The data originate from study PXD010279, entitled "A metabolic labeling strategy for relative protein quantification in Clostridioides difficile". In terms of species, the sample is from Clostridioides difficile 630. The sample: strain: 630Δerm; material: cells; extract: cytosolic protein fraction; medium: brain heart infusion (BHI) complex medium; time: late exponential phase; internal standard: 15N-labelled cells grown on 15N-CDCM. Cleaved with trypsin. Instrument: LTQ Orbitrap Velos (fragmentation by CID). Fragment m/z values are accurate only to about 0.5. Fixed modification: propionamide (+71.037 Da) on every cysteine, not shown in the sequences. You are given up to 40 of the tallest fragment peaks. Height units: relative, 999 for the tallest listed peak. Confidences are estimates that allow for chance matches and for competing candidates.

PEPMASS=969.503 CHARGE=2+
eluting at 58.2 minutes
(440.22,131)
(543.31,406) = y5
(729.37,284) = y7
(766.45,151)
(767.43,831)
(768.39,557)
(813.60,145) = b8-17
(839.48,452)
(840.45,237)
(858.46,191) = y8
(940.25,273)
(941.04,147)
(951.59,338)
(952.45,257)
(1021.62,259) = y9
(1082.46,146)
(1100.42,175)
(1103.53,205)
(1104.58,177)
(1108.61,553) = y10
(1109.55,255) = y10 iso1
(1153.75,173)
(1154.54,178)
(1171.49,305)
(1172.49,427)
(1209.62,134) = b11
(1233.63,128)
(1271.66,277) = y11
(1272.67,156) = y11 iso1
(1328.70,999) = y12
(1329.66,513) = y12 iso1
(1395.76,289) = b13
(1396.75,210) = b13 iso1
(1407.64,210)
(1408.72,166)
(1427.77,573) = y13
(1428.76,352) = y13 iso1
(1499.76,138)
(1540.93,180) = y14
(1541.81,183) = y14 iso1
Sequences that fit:
1. LGNIIVGYSYEGEPVTAR [very high]
Modified residues: none
Chemical formula: C87H136N22O28
Monoisotopic mass: 1936.9894 Da
Bond coverage: 9 of 17
Protein: Formate--tetrahydrofolate ligase (fhs, Q189R2)
Position in protein: 220-237
Organism: Clostridioides difficile
Measured neutral mass: 1936.991 Da
Order not fixed by the main ion series: L1-I4, G12-E13, P14-R18